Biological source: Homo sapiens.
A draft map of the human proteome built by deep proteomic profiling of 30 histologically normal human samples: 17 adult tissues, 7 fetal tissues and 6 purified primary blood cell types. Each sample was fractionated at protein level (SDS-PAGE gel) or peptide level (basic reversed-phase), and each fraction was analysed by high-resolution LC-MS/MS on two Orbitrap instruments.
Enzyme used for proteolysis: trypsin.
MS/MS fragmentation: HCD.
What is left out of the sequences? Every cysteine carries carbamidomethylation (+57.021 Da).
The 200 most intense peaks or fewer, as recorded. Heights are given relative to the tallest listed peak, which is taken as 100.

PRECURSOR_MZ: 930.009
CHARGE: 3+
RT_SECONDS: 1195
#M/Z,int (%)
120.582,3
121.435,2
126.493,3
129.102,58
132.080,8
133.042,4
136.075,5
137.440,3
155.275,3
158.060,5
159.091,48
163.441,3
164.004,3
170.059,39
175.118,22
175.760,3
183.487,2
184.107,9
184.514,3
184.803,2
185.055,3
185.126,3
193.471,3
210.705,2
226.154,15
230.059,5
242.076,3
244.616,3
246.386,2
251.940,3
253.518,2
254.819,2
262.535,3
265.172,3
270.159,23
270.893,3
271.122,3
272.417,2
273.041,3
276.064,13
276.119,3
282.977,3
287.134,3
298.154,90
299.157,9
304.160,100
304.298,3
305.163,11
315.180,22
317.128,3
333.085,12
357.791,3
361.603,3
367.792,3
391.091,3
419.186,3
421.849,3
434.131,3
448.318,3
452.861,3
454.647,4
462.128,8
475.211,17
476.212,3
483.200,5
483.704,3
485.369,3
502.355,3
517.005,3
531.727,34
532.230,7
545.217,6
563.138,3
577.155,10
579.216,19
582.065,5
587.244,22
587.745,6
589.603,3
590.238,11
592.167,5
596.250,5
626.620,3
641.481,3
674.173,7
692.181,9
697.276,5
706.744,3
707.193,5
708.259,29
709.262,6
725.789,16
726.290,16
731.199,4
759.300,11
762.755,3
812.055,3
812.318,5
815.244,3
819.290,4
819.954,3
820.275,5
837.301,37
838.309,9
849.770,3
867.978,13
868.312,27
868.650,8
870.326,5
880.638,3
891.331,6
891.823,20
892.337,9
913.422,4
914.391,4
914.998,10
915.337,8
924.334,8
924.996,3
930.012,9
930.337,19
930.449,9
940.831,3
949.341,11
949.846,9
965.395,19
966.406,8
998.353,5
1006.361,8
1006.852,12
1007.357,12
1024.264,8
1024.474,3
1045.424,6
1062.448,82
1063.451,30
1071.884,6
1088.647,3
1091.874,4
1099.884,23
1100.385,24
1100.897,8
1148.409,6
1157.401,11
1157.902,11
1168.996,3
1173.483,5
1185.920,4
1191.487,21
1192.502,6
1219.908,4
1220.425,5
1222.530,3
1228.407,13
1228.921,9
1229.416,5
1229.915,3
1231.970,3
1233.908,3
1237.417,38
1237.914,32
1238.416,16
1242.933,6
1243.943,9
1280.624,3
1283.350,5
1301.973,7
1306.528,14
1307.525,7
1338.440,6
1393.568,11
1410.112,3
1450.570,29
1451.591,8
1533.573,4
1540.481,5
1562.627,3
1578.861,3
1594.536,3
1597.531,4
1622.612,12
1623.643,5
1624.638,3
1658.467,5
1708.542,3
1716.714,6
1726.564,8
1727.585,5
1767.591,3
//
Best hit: WKCDGEDDCGDGSDEPKEECDER
P(correct): 99%
Competing matches: nothing close
PTMs: only the fixed ones
Molecular formula: C107H158N32O50S3
Calculated mass: 2786.9967 Da
Matched intensity: 66%
Organism: Homo sapiens
Observed mass: 2787.005 Da
Order not fixed by the main ion series: G5-E6, G10-D11
Ion assignments:
133.042 immonium C(cam)
159.091 immonium W
175.118 y1+
226.154 internal-PK
276.064 internal-CD
287.134 y2-NH3+
298.154 b2-NH3+
299.157 b2-NH3+ isotope
304.160 y2+
305.163 y2+ isotope
315.180 b2+
333.085 internal-CDG
391.091 internal-DDC
419.186 y3+
462.128 internal-CDGE
475.211 b3+
476.212 b3+ isotope
483.200 y7++
483.704 y7++ isotope
531.727 y8++
532.230 y8++ isotope
579.216 y4+
587.244 y9-H2O++
587.745 y9-H2O++ isotope
590.238 b4+
596.250 y9++
697.276 y11++
708.259 y5+
709.262 y5+ isotope
725.789 y12++
726.290 y12++ isotope
759.300 internal-PKEECD
819.290 y6-H2O+
820.275 y6-NH3+
837.301 y6+
838.309 y6+ isotope
867.978 y22+++
868.312 y22+++ isotope
868.650 y22+++ 2nd isotope
891.331 b7+
891.823 y15++
924.334 precursor-NH3+++
940.831 y16-NH3++
949.341 y16++
949.846 y16++ isotope
965.395 y7+
966.406 y7+ isotope
998.353 y17-NH3++
1006.361 b8+
1006.852 y17++
1007.357 y17++ isotope
1045.424 y8-NH3+
1062.448 y8+
1063.451 y8+ isotope
1099.884 y19++
1100.385 y19++ isotope
1157.401 y20++
1157.902 y20++ isotope
1173.483 y9-H2O+
1191.487 y9+
1228.407 y21-H2O++
1233.908 b21-H2O++
1237.417 y21++
1237.914 y21++ isotope
1238.416 y21++ 2nd isotope
1242.933 b21++
1306.528 y10+
1307.525 y10+ isotope
1338.440 b11+
1450.570 y12+
1597.531 b14+
1622.612 y14+
1708.542 b15-H2O+
1726.564 b15+